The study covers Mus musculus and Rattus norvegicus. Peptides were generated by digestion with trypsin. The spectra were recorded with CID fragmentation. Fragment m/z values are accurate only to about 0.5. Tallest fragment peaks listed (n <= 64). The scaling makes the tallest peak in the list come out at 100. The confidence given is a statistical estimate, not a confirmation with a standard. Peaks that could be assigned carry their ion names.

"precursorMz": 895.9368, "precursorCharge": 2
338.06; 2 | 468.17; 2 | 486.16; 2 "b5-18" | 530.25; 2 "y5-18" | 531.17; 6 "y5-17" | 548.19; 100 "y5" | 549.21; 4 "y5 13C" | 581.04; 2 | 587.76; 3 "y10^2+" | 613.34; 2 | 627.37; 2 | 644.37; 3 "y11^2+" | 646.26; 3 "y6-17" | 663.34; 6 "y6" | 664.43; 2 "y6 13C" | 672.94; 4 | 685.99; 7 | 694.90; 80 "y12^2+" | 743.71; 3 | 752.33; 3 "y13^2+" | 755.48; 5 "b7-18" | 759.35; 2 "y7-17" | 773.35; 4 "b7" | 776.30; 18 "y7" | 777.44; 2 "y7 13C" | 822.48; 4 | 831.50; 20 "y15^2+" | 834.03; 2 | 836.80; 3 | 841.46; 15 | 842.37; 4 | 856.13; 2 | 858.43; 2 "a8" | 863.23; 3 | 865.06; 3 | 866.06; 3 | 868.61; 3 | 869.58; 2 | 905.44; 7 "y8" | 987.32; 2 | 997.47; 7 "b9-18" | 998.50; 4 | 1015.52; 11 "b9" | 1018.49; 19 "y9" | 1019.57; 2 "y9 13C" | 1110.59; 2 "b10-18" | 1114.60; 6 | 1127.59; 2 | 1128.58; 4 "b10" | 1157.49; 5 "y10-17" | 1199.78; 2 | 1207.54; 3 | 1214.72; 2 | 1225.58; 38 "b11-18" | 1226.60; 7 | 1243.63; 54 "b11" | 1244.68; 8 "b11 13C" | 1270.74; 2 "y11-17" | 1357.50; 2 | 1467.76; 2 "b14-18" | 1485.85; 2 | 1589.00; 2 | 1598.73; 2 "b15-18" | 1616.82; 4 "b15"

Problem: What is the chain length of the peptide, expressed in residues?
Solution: The peptide is 16 residues long.

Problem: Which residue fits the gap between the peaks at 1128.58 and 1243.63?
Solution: For a gap of 115.05, the match is aspartate (D), with residue mass 115.03.

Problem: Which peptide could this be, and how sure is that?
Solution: ESADTLRLELDGGQMR (prob. 99%)